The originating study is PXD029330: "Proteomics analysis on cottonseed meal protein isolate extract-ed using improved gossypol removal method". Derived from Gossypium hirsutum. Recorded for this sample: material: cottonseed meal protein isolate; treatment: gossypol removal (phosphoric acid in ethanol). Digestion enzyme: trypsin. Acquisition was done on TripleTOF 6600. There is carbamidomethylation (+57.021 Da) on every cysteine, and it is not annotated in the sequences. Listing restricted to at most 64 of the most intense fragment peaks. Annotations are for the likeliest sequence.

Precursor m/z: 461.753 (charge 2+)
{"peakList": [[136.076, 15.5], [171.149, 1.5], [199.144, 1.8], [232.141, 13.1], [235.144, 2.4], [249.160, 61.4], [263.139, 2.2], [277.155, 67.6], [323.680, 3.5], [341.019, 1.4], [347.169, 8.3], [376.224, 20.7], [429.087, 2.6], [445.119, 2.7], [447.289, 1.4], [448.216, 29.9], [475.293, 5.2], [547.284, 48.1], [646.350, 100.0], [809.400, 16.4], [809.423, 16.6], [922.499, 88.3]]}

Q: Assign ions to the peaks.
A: {"232.141": "y2", "347.169": "y3", "448.216": "y4", "547.284": "y5", "646.350": "y6", "323.680": "y6++", "809.423": "y7", "277.155": "b2", "376.224": "b3", "475.293": "b4", "249.160": "a2", "922.499": "prec", "171.149": "int(VV-CO)", "199.144": "int(VV)", "235.144": "int(YV-CO)", "263.139": "int(YV)", "136.076": "Y immonium"}

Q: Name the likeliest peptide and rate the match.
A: IYVVTN(deam)GR - 99%

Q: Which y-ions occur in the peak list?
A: y2, y3, y4, y5, y6 and y7.

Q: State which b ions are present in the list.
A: b2, b3 and b4.

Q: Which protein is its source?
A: Vicilin GC72-A (P09799), residues 243 to 250; the same sequence is also encoded elsewhere (other genes: 4).